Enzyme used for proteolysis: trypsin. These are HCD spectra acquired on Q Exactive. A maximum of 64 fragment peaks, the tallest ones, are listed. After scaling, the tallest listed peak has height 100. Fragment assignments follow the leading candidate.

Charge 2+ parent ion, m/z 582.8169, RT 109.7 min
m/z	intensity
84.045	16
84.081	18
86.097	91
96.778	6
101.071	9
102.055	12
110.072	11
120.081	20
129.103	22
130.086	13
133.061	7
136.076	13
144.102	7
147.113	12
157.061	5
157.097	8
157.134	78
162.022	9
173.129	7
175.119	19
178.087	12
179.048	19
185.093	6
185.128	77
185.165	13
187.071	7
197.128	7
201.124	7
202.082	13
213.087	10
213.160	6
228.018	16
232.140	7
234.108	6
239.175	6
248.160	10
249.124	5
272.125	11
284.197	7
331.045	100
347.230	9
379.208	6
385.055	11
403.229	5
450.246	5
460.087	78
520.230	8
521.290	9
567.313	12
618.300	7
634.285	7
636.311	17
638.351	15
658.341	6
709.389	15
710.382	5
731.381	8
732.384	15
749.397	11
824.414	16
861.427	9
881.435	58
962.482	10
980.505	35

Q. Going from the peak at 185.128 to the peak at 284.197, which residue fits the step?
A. Measured gap 99.069 versus residue mass 99.068: a match to valine (V).

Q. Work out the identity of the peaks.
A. y1 = 147.113, y2 = 248.160, y3 = 347.230, y5 = 567.313, y6 = 638.351, y7 = 709.389, y8 = 824.414, y9 = 881.435, y10 = 980.505, b2 = 185.128, b3 = 284.197, y1-H2O = 129.103, y1-NH3 = 130.086, a2 = 157.134, internal VG = 157.097, internal VT-CO = 173.129, internal LV-CO = 185.165, internal DA = 187.071, internal VT = 201.124, internal LV = 213.160, internal VGD = 272.125, K-NH3 immonium = 84.081, L/I immonium = 86.097, Y immonium = 136.076, y7 M+1 = 710.382

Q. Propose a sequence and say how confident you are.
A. ALVGDAAGYVTK [near certain]

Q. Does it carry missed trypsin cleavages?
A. None were missed.

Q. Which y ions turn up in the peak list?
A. y1, y2, y3, y5, y6, y7, y8, y9 and y10.

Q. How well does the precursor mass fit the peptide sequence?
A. Calculated m/z: 582.8166; error: +0.5 ppm.